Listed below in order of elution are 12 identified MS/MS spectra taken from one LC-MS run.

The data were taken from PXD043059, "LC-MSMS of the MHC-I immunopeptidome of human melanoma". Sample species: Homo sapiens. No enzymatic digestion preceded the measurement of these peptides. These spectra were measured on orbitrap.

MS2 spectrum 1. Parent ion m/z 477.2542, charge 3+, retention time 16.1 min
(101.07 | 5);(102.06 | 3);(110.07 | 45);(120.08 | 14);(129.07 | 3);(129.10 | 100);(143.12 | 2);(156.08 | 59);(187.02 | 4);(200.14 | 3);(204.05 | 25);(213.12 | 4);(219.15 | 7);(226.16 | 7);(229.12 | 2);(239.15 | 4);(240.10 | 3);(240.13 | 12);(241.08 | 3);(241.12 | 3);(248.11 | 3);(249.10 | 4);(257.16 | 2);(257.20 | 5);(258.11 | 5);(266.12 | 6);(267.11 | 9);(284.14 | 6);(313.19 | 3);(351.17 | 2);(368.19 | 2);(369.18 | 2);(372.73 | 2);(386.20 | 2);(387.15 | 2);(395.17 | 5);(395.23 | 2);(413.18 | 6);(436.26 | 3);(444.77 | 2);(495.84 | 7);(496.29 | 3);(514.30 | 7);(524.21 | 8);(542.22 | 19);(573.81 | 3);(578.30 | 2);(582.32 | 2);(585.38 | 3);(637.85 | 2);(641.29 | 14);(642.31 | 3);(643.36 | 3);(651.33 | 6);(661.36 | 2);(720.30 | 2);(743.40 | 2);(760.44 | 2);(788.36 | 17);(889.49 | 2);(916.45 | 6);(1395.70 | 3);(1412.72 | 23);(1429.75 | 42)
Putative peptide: KEQKKFVEEQH [very strong]
Bonds covered: 9 of 10 | Measured neutral mass: 1428.741 Da
Peak identities:
156.08	y1 +H
284.14	y2 +Q
413.18	y3 +E
542.22	y4 +E
641.29	y5 +V
788.36	y6 +F
916.45	y7 +K
651.33	y10++ +EQK
386.20	b3 +KEQ
514.30	b4 +K
395.23	b6++ +KF
444.77	b7++ +V
573.81	b9++ +EE
637.85	b10++ +Q
266.12	y2-H2O
267.11	y2-NH3
395.17	y3-H2O
524.21	y4-H2O
578.30	y9-NH3++
240.13	b2-H2O
241.12	b2-NH3
368.19	b3-H2O
369.18	b3-NH3
496.29	b4-H2O
313.19	b5-NH3++
436.26	b7-NH3++
1429.75	parent
229.12	int. VE
240.10	int. EQ-H2O
257.16	int. QK
257.20	int. KK
258.11	int. EQ
387.15	int. EEQ
101.07	Imm-Q
102.06	Imm-E
110.07	Imm-H
120.08	Imm-F

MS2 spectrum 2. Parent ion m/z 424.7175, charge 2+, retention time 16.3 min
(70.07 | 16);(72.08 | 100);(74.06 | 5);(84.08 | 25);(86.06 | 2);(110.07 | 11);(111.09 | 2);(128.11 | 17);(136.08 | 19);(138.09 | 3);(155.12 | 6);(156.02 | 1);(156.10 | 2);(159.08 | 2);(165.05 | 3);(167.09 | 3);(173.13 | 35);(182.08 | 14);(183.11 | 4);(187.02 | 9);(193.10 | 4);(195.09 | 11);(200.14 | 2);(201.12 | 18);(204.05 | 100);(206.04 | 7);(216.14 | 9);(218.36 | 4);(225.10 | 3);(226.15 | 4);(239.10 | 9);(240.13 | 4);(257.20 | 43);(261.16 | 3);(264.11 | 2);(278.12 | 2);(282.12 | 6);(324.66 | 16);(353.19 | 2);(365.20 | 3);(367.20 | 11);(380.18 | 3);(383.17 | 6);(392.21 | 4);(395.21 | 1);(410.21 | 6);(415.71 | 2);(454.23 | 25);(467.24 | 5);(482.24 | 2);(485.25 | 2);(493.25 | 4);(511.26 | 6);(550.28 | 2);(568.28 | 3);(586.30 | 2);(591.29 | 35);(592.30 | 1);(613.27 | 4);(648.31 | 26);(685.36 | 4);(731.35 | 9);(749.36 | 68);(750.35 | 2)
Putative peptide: VTGHSKGY [very strong]
Bonds covered: 7 of 7 | Measured neutral mass: 847.420 Da
Peak identities:
182.08	y1 +Y
239.10	y2 +G
367.20	y3 +K
454.23	y4 +S
591.29	y5 +H
648.31	y6 +G
324.66	y6++
749.36	y7 +T
201.12	b2 +VT
395.21	b4 +GH
482.24	b5 +S
731.35	y7-H2O
183.11	b2-H2O
240.13	b3-H2O
173.13	a2
415.71	parent-H2O++
159.08	int. TG
167.09	int. GH-CO
195.09	int. GH
216.14	int. SK
225.10	int. HS
264.11	int. GHS-H2O
282.12	int. GHS
353.19	int. HSK
383.17	int. TGHS
410.21	int. GHSK
72.08	Imm-V
74.06	Imm-T
84.08	Imm-K-NH3
110.07	Imm-H
136.08	Imm-Y

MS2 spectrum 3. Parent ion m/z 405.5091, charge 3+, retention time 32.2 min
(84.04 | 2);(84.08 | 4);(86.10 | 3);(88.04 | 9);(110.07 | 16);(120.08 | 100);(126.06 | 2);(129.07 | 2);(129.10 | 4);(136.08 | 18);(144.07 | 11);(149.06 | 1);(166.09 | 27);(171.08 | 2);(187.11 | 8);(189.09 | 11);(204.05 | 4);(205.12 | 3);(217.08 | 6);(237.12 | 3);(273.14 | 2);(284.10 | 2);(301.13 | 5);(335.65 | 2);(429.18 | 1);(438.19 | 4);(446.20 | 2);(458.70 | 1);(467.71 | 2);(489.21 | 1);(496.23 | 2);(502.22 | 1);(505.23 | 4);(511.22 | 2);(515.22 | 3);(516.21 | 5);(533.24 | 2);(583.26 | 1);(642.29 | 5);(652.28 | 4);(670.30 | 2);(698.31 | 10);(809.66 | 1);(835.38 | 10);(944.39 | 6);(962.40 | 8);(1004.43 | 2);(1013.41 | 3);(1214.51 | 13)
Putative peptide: DTYHSRDSSF [very strong]
Bonds covered: 6 of 9 | Measured neutral mass: 1213.505 Da
Peak identities:
166.09	y1 +F
698.31	y6
835.38	y7 +H
217.08	b2 +DT
438.19	b7++
962.40	b8 +S
429.18	b7-H2O++
944.39	b8-H2O
516.21	b9-H2O++
88.04	a1
189.09	a2
1214.51	parent
273.14	int. YH-CO
301.13	int. YH
446.20	int. SRDS
489.21	int. TYHS
496.23	int. HSRD
110.07	Imm-H
120.08	Imm-F
136.08	Imm-Y

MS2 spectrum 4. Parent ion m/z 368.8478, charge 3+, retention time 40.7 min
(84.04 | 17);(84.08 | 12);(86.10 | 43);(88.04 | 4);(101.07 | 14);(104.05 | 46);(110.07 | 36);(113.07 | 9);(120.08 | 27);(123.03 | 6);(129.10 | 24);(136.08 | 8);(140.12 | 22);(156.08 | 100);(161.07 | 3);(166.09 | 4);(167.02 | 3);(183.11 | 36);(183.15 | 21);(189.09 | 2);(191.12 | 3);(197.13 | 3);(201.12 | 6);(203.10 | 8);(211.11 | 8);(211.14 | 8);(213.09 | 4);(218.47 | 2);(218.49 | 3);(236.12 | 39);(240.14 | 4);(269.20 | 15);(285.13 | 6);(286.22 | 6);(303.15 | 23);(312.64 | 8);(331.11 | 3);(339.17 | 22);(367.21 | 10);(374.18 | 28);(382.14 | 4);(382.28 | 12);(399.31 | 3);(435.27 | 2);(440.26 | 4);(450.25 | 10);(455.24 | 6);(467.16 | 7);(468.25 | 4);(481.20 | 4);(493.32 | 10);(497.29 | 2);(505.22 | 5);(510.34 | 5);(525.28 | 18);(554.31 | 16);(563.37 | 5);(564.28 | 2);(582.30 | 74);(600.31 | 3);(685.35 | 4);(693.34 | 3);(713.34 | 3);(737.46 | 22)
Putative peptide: EVRTGGMAFH [strong]
Bonds covered: 4 of 9 | Measured neutral mass: 1103.522 Da
Peak identities:
156.08	y1 +H
303.15	y2 +F
374.18	y3 +A
505.22	y4 +M
600.31	b6
285.13	y2-H2O
211.11	b2-H2O
367.21	b3-H2O
468.25	b4-H2O
525.28	b5-H2O
582.30	b6-H2O
713.34	b7-H2O
201.12	a2
84.04	Imm-E-H2O
104.05	Imm-M
110.07	Imm-H
120.08	Imm-F

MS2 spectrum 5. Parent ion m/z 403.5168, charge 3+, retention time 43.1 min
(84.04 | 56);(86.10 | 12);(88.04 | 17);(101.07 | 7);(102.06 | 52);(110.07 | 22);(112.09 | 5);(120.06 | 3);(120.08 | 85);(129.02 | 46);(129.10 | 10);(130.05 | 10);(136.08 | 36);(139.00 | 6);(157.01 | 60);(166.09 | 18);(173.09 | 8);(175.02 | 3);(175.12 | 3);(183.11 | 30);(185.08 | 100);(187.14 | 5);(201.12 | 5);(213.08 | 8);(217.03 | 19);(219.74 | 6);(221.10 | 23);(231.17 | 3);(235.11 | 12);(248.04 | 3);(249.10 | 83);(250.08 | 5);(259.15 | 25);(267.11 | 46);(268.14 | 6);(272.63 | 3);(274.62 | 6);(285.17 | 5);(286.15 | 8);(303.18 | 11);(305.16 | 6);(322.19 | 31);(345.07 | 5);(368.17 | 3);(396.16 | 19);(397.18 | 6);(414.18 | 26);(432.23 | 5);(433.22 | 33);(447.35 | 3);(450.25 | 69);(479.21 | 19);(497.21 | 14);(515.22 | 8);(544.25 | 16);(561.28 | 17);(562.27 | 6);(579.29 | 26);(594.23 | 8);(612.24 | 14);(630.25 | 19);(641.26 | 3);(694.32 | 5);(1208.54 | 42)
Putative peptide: EHFTDEQRF [very strong]
Bonds covered: 7 of 8 | Measured neutral mass: 1207.529 Da
Peak identities:
166.09	y1 +F
322.19	y2 +R
450.25	y3 +Q
579.29	y4 +E
694.32	y5 +D
267.11	b2 +EH
414.18	b3 +F
515.22	b4 +T
630.25	b5 +D
305.16	y2-NH3
433.22	y3-NH3
561.28	y4-H2O
562.27	y4-NH3
249.10	b2-H2O
396.16	b3-H2O
497.21	b4-H2O
612.24	b5-H2O
102.06	a1
1208.54	parent
285.17	int. QR
84.04	Imm-E-H2O
88.04	Imm-D
101.07	Imm-Q
110.07	Imm-H
112.09	Imm-R-NH3
120.08	Imm-F

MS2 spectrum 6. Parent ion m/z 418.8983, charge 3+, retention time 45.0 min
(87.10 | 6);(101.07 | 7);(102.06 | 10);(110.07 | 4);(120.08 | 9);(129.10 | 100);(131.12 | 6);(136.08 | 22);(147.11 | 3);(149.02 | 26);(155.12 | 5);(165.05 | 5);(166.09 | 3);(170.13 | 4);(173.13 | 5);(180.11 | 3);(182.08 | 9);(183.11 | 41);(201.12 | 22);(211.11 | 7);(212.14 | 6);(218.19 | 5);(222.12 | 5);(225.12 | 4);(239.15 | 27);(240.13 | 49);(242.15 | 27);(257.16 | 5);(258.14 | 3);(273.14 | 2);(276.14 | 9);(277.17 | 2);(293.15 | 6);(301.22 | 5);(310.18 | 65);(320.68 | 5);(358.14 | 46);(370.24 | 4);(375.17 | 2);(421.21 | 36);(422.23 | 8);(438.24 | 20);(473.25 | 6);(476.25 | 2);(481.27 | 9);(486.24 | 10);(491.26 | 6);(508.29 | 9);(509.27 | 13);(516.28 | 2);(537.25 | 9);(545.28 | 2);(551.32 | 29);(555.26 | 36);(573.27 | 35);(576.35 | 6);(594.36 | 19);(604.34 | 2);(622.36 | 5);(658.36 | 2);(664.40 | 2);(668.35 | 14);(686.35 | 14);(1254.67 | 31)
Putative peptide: EVM[Oxidation]KSIIQKY [very strong]
Bonds covered: 5 of 9 | Measured neutral mass: 1253.673 Da
Peak identities:
182.08	y1 +Y
310.18	y2 +K
438.24	y3 +Q
551.32	y4 +I
664.40	y5 +I
293.15	y2-NH3
421.21	y3-NH3
211.11	b2-H2O
358.14	b3-H2O
486.24	b4-H2O
573.27	b5-H2O
686.35	b6-H2O
102.06	a1
201.12	a2
1254.67	parent
370.24	int. IQK
476.25	int. M[Oxidation]KSI
101.07	Imm-Q
136.08	Imm-Y

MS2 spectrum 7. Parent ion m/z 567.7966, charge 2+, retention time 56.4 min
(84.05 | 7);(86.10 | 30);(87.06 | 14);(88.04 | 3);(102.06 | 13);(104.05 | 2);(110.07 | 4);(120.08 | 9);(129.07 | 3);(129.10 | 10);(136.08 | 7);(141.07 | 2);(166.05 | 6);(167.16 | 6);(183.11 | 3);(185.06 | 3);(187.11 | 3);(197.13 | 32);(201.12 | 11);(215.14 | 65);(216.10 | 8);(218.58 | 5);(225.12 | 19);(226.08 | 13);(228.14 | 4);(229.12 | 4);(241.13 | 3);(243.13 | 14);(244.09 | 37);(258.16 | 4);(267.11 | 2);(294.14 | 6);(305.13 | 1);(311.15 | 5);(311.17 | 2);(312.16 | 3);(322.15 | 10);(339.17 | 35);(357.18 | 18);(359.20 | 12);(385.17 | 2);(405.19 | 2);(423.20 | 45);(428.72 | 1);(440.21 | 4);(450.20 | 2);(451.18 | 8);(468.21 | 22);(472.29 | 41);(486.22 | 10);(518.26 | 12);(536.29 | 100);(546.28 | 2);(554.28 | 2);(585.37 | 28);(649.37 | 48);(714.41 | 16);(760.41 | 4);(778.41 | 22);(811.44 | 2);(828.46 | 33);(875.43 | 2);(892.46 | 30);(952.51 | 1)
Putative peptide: ELNEIITRM[Oxidation] [very strong]
Bonds covered: 7 of 8 | Measured neutral mass: 1133.579 Da
Peak identities:
166.05	y1 +M[Oxidation]
322.15	y2 +R
423.20	y3 +T
536.29	y4 +I
649.37	y5 +I
778.41	y6 +E
892.46	y7 +N
243.13	b2 +EL
357.18	b3 +N
486.22	b4 +E
258.16	y2-CH4SO
305.13	y2-NH3
359.20	y3-CH4SO
405.19	y3-H2O
472.29	y4-CH4SO
585.37	y5-CH4SO
714.41	y6-CH4SO
760.41	y6-H2O
828.46	y7-CH4SO
875.43	y7-NH3
225.12	b2-H2O
339.17	b3-H2O
468.21	b4-H2O
952.51	b8-NH3
102.06	a1
215.14	a2
216.10	int. NE-CO
226.08	int. NE-H2O
228.14	int. LN
244.09	int. NE
84.05	Imm-E-H2O
86.10	Imm-L/I
87.06	Imm-N
104.05	Imm-M

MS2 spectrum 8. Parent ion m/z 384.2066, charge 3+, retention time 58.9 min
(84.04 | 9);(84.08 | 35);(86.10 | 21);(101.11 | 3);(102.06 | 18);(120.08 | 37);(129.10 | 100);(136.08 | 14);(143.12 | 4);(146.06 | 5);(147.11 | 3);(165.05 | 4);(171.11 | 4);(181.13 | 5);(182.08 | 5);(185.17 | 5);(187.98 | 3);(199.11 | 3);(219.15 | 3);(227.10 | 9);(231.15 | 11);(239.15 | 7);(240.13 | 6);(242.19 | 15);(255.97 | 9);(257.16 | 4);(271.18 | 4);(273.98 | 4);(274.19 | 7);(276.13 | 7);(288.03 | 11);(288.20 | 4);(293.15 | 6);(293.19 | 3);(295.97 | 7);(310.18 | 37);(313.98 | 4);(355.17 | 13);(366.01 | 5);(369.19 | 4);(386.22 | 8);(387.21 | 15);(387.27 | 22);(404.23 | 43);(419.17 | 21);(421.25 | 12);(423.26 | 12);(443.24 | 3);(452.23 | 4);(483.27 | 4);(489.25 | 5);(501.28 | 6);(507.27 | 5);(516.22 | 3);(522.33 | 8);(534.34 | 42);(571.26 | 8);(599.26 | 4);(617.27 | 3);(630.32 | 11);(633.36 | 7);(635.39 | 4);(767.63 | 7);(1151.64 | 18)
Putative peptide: M[Oxidation]RDPTFVRL [very strong]
Bonds covered: 5 of 8 | Measured neutral mass: 1149.598 Da
Peak identities:
288.20	y2 +RL
387.27	y3 +V
534.34	y4 +F
635.39	y5 +T
419.17	b3 +M[Oxidation]RD
516.22	b4 +P
617.27	b5 +T
271.18	y2-NH3
355.17	b3-CH4SO
452.23	b4-CH4SO
599.26	b5-H2O
86.10	Imm-L/I
120.08	Imm-F

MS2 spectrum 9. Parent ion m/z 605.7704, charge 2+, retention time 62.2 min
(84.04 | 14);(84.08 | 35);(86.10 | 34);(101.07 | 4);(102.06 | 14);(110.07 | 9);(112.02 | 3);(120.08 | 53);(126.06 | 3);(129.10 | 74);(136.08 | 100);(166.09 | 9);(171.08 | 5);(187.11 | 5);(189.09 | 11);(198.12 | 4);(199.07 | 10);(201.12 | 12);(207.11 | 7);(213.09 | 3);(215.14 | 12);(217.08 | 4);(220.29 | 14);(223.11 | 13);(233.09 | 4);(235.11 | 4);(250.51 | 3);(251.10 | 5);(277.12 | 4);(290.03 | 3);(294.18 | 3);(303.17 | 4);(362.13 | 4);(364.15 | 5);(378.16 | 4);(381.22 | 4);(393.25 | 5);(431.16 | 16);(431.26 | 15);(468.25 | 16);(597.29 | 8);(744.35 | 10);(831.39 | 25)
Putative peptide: ESYSFESSKF [very strong]
Bonds covered: 8 of 9 | Measured neutral mass: 1209.526 Da
Peak identities:
166.09	y1 +F
294.18	y2 +K
381.22	y3 +S
468.25	y4 +S
597.29	y5 +E
744.35	y6 +F
831.39	y7 +S
217.08	b2 +ES
199.07	b2-H2O
362.13	b3-H2O
102.06	a1
189.09	a2
207.11	int. SF-CO
223.11	int. SY-CO
233.09	int. SY-H2O
235.11	int. SF
251.10	int. SY
277.12	int. FE
303.17	int. SSK
364.15	int. SFE
84.04	Imm-E-H2O
84.08	Imm-K-NH3
120.08	Imm-F
136.08	Imm-Y

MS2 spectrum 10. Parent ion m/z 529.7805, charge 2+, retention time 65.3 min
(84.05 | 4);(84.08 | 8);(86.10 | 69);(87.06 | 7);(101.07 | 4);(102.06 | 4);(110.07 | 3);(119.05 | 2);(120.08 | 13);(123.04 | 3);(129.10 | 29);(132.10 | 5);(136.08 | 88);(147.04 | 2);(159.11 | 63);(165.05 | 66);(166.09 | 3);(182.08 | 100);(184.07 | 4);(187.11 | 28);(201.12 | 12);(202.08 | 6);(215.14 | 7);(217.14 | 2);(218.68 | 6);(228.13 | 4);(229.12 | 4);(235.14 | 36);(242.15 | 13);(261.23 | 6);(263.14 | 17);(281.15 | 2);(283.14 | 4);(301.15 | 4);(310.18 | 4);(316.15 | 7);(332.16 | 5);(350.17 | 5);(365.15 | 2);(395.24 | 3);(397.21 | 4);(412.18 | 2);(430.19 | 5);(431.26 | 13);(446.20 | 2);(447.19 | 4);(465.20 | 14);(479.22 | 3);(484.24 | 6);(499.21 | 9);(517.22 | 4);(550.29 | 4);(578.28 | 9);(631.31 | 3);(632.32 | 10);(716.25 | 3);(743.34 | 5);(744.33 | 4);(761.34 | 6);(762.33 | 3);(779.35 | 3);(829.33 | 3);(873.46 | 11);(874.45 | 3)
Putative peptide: SVLQFSSKY [very strong]
Bonds covered: 6 of 8 | Measured neutral mass: 1057.546 Da
Peak identities:
182.08	y1 +Y
310.18	y2 +K
397.21	y3 +S
484.24	y4 +S
631.31	y5 +F
187.11	b2 +SV
159.11	a2
242.15	int. LQ
84.05	Imm-Q-NH3
84.08	Imm-K-NH3
86.10	Imm-L/I
101.07	Imm-Q
120.08	Imm-F
136.08	Imm-Y

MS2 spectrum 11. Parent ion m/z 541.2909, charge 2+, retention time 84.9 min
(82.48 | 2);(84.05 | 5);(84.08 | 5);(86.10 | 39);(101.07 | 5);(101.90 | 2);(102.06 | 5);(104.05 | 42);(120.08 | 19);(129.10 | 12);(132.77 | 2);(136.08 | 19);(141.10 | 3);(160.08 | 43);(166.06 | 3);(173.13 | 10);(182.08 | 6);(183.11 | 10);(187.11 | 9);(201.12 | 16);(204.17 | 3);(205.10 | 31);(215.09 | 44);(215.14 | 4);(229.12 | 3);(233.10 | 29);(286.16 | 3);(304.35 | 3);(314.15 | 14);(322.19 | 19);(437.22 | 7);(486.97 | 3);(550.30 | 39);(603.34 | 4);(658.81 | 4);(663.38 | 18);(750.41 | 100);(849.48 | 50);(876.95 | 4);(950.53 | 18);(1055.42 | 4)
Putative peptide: MTVSIIDRF [very strong]
Bonds covered: 7 of 8 | Measured neutral mass: 1080.567 Da
Peak identities:
322.19	y2 +RF
437.22	y3 +D
550.30	y4 +I
663.38	y5 +I
750.41	y6 +S
849.48	y7 +V
950.53	y8 +T
233.10	b2 +MT
215.09	b2-H2O
314.15	b3-H2O
205.10	a2
173.13	int. TV-CO
183.11	int. TV-H2O
187.11	int. VS
201.12	int. TV
229.12	int. ID
86.10	Imm-L/I
104.05	Imm-M
120.08	Imm-F

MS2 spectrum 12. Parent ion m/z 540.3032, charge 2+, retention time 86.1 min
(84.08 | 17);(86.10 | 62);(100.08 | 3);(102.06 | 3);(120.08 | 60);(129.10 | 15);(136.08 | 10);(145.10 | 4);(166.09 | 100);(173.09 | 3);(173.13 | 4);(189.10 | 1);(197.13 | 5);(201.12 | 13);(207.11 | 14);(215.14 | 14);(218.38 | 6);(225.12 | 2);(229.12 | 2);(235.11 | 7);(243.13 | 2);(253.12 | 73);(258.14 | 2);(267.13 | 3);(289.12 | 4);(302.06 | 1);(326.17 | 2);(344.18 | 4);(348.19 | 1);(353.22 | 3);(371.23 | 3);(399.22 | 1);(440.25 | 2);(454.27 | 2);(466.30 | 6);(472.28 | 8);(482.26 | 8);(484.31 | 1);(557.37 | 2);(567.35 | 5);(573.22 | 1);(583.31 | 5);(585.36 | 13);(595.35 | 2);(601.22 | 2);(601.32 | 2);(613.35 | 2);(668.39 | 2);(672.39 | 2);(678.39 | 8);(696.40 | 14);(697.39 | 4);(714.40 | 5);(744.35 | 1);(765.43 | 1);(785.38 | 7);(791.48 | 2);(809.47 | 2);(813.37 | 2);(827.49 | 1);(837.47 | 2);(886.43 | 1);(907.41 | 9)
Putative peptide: EIKETLLSF [strong]
Bonds covered: 6 of 8 | Measured neutral mass: 1078.592 Da
Peak identities:
166.09	y1 +F
253.12	y2 +S
837.47	y7
243.13	b2 +EI
371.23	b3 +K
601.32	b5 +ET
714.40	b6 +L
827.49	b7 +L
235.11	y2-H2O
348.19	y3-H2O
225.12	b2-H2O
353.22	b3-H2O
482.26	b4-H2O
583.31	b5-H2O
696.40	b6-H2O
697.39	b6-NH3
809.47	b7-H2O
102.06	a1
215.14	a2
173.13	int. LS-CO
201.12	int. LS
258.14	int. KE
326.17	int. ETL-H2O
344.18	int. ETL
472.28	int. IKET
84.08	Imm-K-NH3
86.10	Imm-L/I
120.08	Imm-F